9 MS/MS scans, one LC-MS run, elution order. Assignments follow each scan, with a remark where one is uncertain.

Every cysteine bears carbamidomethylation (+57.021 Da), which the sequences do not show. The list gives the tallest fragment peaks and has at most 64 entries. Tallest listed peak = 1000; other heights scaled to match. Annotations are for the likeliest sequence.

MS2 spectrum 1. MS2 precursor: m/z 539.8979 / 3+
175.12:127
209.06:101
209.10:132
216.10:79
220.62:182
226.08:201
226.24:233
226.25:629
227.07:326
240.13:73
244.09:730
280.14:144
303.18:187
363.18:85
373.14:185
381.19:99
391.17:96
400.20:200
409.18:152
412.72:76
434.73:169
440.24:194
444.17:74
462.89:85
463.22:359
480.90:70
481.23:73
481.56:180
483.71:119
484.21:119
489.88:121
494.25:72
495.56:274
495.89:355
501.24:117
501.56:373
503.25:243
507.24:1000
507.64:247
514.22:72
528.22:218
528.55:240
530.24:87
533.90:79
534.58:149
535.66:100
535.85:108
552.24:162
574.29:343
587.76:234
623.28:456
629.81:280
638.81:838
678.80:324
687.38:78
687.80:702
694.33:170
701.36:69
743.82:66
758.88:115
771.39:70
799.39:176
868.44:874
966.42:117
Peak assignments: y1 175.12, internal AH 209.10, a2 216.10, y4++ 220.62, b2-H2O 226.08, b2-NH3 227.07, b2 244.09, internal AAH 280.14, y3 303.18, b3 373.14, internal YVH 400.20, internal EAAH 409.18, y8-H3PO4++ 434.73, y4 440.24, b4 444.17, y8++ 483.71, y8++ M+1 484.21, y9-H3PO4++ 503.25, prec-H3PO4+++ 507.24, prec-H2O+++ 533.90, y9++ 552.24, y11-H3PO4++ 574.29, y10++ 587.76, y11++ 623.28, y12-H3PO4++ 638.81, y12-H2O++ 678.80, y12++ 687.80, y7-H3PO4 771.39, y8-H3PO4 868.44, y8 966.42
Leading candidate: DQEAAHPS(+79.97)YVHGAR
Conf.: 0.99
Modified residues: phosphorylation on S8 | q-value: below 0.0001 | Residues the ladder does not order: D1-Q2, P7-V10, G12-A13

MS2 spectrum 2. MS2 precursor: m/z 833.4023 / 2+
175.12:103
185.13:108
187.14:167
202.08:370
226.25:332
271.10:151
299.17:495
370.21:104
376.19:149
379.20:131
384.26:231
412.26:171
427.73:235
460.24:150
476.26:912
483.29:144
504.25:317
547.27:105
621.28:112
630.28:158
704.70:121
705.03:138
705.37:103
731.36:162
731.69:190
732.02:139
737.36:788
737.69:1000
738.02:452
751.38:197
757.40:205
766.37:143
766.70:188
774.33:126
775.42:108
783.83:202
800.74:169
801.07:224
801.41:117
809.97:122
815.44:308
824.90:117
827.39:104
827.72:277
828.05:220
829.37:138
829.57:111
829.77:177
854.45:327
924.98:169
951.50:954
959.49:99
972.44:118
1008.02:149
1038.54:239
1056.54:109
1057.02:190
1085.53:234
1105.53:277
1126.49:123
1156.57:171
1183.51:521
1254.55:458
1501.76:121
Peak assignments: y1 175.12, b2 185.13, internal GGS 202.08, b3 299.17, internal ANIA 370.21, y3 376.19, a4 384.26, b4 412.26, b5 483.29, y4 504.25, y7 815.44, y11-H3PO4 1085.53, y10 1126.49, y12-H3PO4 1156.57, y11 1183.51, y12 1254.55
Leading candidate: LANIAGGSS(+79.97)PTIQSNR
Conf.: 0.80
Also possible: LANIAGGS(+79.97)SPTIQSNR (0.15)
The peaks do not settle the modification site.

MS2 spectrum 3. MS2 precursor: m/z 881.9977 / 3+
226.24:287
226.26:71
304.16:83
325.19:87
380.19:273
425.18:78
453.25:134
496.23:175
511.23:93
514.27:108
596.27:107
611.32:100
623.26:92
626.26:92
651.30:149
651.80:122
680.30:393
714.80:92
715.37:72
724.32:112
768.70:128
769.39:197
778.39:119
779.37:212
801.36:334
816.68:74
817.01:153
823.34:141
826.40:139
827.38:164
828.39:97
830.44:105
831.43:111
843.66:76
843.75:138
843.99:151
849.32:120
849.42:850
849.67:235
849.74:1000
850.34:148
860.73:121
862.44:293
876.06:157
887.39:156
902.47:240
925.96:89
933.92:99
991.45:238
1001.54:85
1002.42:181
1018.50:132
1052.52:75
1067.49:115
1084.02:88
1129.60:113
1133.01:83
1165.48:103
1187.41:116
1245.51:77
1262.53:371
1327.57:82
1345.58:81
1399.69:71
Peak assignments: y2 304.16, y4 596.27, y9-NH3++ 623.26, y10++ 680.30, y11-H3PO4++ 714.80, y5 724.32, b7 823.34, y6 887.39, y7 1002.42, y8 1165.48, b10-H3PO4 1187.41, y9-NH3 1245.51, y9 1262.53
Leading candidate: ANSYHSYS(+79.97)QS(+79.97)PPYDYQYEER
Conf.: 0.75
Also possible: ANS(+79.97)YHSYSQS(+79.97)PPYDYQYEER (0.10); ANSYHS(+79.97)YSQS(+79.97)PPYDYQYEER (0.05)
The peaks do not settle the modification site.

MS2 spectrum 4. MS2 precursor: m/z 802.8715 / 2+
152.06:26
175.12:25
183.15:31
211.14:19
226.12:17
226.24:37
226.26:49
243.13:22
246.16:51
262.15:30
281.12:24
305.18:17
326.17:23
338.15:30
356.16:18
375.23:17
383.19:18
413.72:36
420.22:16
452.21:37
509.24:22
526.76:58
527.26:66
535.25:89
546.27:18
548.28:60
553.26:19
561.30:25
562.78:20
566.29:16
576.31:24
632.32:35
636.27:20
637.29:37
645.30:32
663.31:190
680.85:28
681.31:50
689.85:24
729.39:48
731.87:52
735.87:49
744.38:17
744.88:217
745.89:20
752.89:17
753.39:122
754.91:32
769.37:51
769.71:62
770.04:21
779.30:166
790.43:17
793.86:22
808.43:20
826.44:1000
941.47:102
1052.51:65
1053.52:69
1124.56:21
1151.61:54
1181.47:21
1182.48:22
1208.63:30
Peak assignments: y1 175.12, internal PL-CO 183.15, internal PL 211.14, internal PAG 226.12, internal EI 243.13, y2 262.15, internal PLD 326.17, b5-H3PO4 356.16, y3 375.23, internal GPLD 383.19, y8++ 413.72, internal PPAGE 452.21, y5 561.30, b7-H3PO4 566.29, y11++ 576.31, b8-H3PO4 681.31, y14-H3PO4++ 689.85, y7 729.39, b8 779.30, prec-H2O++ 793.86, y8-H2O 808.43, y8 826.44, y9 941.47, y11 1151.61, y12 1208.63
Leading candidate: GATS(+79.97)GPLDPPAGEISR
Conf.: 0.80
Also possible: GAT(+79.97)SGPLDPPAGEISR (0.15)
The peaks do not settle the modification site.
Protein: Protein phosphatase 2C 29 (PLL1, O82302) | Residues: 175-190

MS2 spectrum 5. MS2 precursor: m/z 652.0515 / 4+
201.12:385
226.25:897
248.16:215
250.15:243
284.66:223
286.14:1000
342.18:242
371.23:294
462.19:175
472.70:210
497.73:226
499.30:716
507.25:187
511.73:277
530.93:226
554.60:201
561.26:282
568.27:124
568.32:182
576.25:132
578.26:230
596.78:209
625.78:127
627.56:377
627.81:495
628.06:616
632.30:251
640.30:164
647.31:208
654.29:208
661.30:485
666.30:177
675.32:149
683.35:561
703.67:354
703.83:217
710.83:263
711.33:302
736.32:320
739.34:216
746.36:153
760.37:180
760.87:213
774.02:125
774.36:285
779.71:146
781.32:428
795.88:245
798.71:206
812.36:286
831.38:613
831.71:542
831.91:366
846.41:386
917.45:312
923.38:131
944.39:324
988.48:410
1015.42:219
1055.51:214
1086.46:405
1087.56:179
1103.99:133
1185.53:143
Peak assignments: y4++ 250.15, y5-H3PO4++ 284.66, b3 286.14, y6-H3PO4++ 342.18, y7++ 472.70, y4 499.30, b14+++ 507.25, b15+++ 530.93, b16+++ 554.60, y5-H3PO4 568.32, prec-H3PO4++++ 627.56, prec-H3PO4++++ M+1 627.81, prec-H3PO4++++ M+2 628.06, b18+++ 647.31, b12++ 661.30, y5 666.30, y6-H3PO4 683.35, b13++ 710.83, y12++ 711.33, y19+++ 736.32, b14++ 760.37, b14++ M+1 760.87, y20+++ 774.02, y20+++ M+1 774.36, y6 781.32, b15++ 795.88, y21+++ 812.36, y7-H3PO4 846.41, y8-H3PO4 917.45, y7 944.39, y9-H3PO4 988.48, y8 1015.42, y9 1086.46, y10-H3PO4 1087.56, y19++ 1103.99, y10 1185.53
Leading candidate: LGDIGGDQYHQHVVAAYDS(+79.97)PQVR
Conf.: 0.99
Modified residues: phosphorylation on S19 | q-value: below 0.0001 | Protein: At5g23680 (MQM1.5, Q9LSZ8) | Residues: 50-72 | Residues the ladder does not order: L1-G2, G5-Q11, P20-R23

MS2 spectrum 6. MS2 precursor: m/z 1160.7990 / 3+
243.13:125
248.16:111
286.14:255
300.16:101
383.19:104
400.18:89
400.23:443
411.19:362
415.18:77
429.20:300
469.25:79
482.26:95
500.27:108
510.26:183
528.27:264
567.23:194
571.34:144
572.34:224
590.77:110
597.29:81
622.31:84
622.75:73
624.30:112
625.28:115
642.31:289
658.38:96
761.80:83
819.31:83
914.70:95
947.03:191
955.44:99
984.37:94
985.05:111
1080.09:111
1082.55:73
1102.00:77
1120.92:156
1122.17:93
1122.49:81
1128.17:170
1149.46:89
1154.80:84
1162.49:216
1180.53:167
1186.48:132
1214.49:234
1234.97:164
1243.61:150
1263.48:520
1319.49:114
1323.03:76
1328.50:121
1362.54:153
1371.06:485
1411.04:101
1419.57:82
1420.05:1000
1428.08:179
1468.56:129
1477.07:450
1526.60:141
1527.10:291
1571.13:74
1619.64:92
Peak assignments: b2 243.13, internal GEV 286.14, b3 300.16, internal GEVN 400.18, y3 400.23, b4-H2O 411.19, b4 429.20, y4-H3PO4 469.25, a5 500.27, b5-H2O 510.26, b5 528.27, y4 567.23, y9++ 622.75, b6-H2O 624.30, b6-NH3 625.28, b6 642.31, y11++ 761.80, y12++ 819.31, b9 955.44, y15++ 984.37, y28+++ 1080.09, y18++ 1120.92, prec-H2O+++ 1154.80, y21-H3PO4++ 1214.49, y20++ 1234.97, y21++ 1263.48, y22-NH3++ 1319.49, y24-H3PO4++ 1371.06, y24-H2O++ 1411.04, y24++ 1420.05, y25-H3PO4++ 1428.08, y25-NH3++ 1468.56, y25++ 1477.07, y26++ 1526.60, y26++ M+1 1527.10, y28++ 1619.64
Leading candidate: EIGEVNPSEGPMGSESQDDYDNYERDS(+79.97)PQR
Conf.: 0.90
Modified residues: phosphorylation on S27 | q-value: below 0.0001 | Protein: SUPPRESSOR-OF-WHITE-APRICOT/SURP RNA-binding domain containing protein 1 (SWAP1, O49570) | Residues: 546-575 | Residues the ladder does not order: E1-I2, P7-E9, P11-M12, G13-E15, S16-D18, Y20-D21, N22-D26, P28-R30

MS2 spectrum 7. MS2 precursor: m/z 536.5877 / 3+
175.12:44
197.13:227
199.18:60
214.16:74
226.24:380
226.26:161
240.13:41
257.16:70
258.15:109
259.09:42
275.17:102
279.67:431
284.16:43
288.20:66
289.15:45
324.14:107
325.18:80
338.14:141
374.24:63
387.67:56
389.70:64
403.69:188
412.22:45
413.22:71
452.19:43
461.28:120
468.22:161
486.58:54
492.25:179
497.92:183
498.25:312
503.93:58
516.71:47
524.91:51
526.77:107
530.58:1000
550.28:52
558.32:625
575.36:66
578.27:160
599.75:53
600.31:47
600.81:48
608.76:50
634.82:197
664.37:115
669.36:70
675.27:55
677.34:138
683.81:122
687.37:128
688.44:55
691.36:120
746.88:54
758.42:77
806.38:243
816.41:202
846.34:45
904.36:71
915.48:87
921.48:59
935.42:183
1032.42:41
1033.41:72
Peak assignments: a2 214.16, y2-H2O 257.16, y2-NH3 258.15, internal EE 259.09, y2 275.17, y5++ 279.67, internal PSV 284.16, b5-H2O++ 338.14, y3 374.24, b6-H2O++ 387.67, internal PSVQ 412.22, b7-H2O++ 452.19, y4 461.28, prec-H3PO4+++ 503.93, b8-H2O++ 516.71, y9++ 526.77, prec-H2O+++ 530.58, y5 558.32, y10++ 600.31, y10++ M+1 600.81, b10-H2O++ 608.76, y11-H3PO4++ 634.82, y6-H2O 669.36, b5-H2O 675.27, y11++ 683.81, y6 687.37, y12-H3PO4++ 691.36, y7 816.41, b7-NH3 904.36, y8 915.48, b8-H2O 1032.42
Leading candidate: QLS(+79.97)FHVEEPSVQK
Conf.: 0.99
Modified residues: phosphorylation on S3 | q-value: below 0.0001 | Residues the ladder does not order: Q1-L2, Q12-K13

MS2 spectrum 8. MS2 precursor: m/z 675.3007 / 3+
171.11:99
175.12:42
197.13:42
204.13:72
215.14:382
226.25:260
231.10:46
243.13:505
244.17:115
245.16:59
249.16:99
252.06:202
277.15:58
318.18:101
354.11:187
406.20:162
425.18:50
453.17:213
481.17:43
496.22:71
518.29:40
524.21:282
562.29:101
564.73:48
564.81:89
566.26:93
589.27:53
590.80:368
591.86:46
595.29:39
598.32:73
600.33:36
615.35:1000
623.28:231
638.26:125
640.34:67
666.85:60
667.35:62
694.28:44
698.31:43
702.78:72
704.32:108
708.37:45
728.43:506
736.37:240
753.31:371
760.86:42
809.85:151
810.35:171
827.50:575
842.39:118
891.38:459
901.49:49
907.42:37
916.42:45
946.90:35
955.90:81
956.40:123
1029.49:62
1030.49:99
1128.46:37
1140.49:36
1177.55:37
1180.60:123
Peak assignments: a2 215.14, b2 243.13, y2 244.17, b3 406.20, y11++ 564.73, y12-H3PO4++ 589.27, y5-H3PO4 600.33, y12++ 638.26, y5 698.31, y13++ 702.78, y14-H3PO4++ 704.32, y14++ 753.31, y15-H3PO4++ 760.86, y15++ 809.85, y15++ M+1 810.35, y16-H3PO4++ 842.39, y16++ 891.38, y9-H3PO4 916.42, y17-H2O++ 946.90, y17++ 955.90, y17++ M+1 956.40, y11 1128.46, y12-H3PO4 1177.55
Leading candidate: IEYITEFGGGSGDMRS(+79.97)PK
Conf.: 0.98
Modified residues: phosphorylation on S16 | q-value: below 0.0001 | Residues the ladder does not order: G8-D13, M14-S16, P17-K18

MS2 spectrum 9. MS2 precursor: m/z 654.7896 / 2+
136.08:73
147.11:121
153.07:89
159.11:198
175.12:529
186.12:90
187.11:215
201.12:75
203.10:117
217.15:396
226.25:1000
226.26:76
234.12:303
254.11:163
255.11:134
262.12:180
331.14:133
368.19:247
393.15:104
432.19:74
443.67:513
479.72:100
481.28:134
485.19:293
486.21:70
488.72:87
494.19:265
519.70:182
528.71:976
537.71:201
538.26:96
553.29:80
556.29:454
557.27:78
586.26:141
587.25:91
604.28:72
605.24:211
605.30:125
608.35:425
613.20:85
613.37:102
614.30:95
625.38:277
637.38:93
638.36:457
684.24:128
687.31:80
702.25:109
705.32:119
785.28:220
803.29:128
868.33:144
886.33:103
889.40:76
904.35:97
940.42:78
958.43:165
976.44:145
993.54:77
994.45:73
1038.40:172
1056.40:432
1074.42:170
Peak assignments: y2 217.15, a2 234.12, b2 262.12, b3-H3PO4 331.14, b4-H3PO4 432.19, b6-H3PO4 604.28, b5-H2O 613.20, b6-H2O 684.24, b6 702.25, b7-H3PO4 705.32, b7-H2O 785.28, b7 803.29, b8-H2O 886.33, b8 904.35, b10-H3PO4 994.45, b10-H2O 1074.42
Leading candidate: NFS(+79.97)TTATTTSVV
Conf.: 0.90
Also possible: NFST(+79.97)TATTTSVV (0.05)
The peaks do not settle the modification site.
Modified residues: phosphorylation on S3 | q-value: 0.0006 | Residues the ladder does not order: N1-F2, S3-A6, T9-S10

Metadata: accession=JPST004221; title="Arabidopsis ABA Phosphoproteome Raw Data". organism=Arabidopsis thaliana. The study tracks how the Arabidopsis phosphoproteome responds to abscisic acid over time in shoots and roots. Two-week-old wild-type Col-0 seedlings were treated with 50 µM ABA for 0, 15, 30 and 90 min, with three independent biological replicates per condition. Conditions of this sample: strain: Col-0; genotype: wild type; material: root; treatment: abscisic acid (ABA); dose: 50 µM; time: 0 min; extract: phosphopeptide enrichment (HAMMOC). Proteins were cut into peptides with trypsin. Run on Q Exactive, fragmented with HCD.